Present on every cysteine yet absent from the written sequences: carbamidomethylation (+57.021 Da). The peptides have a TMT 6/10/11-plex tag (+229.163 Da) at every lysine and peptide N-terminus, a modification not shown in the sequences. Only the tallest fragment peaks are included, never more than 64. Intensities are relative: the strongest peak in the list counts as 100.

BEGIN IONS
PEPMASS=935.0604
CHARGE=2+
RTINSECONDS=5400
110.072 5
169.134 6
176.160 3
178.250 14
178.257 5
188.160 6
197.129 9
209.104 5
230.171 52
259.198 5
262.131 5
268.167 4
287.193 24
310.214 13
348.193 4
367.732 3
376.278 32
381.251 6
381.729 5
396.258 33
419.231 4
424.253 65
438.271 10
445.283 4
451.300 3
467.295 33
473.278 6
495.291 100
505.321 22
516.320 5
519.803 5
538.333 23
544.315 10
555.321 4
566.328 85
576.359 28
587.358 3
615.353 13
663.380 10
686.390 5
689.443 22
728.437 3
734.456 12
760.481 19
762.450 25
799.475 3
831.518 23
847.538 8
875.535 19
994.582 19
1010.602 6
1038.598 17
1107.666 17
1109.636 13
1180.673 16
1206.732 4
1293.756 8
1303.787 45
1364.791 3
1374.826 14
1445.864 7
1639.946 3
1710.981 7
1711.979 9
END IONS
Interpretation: GHAAPVLYAALAEK
Conf.: 99%
Formula: C81[13C]8H143N19[15N]2O22
Theoretical neutral mass: 1868.0926 Da
Precursor mass error: +7.3 ppm
Bonds covered: 13 of 13
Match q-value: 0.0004
Source protein: Transketolase domain protein (Dhaf_4745, B8FYY8)
Position in protein: 68-81
Precursor neutral mass: 1868.106 Da
Peaks accounted for:
ion	m/z
imm H	110.072
int PV-CO	169.134
int PV	197.129
int HA	209.104
whole tag	230.171
a1	259.198
int APV	268.167
b1	287.193
int PVL	310.214
int LYA	348.193
y1	376.278
int APVL	381.251
a2	396.258
int LYAA	419.231
b2	424.253
b7^2	438.271
a3	467.295
int PVLY	473.278
b3	495.291
y2	505.321
b8^2	519.803
a4	538.333
int PVLYA	544.315
b9^2	555.321
b4	566.328
y3	576.359
int PVLYAA	615.353
b5	663.380
y4	689.443
a6	734.456
y5	760.481
b6	762.450
y6	831.518
a7	847.538
b7	875.535
y7	994.582
a8	1010.602
b8	1038.598
y8	1107.666
b9	1109.636
b10	1180.673
y9	1206.732
b11	1293.756
y10	1303.787
b12	1364.791
y11	1374.826
y12	1445.864

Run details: The sample was taken from Desulfitobacterium hafniense DCB-2. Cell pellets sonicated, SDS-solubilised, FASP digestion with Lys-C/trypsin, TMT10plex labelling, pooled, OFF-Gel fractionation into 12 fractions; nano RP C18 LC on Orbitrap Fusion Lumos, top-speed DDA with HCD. Recorded for this sample: strain: DCB-2; material: cells; extract: OFF-Gel peptide fraction; fraction: 09. Peptides were produced with trypsin as the protease. Spectra were acquired by HCD fragmentation; the instrument was Orbitrap Fusion Lumos.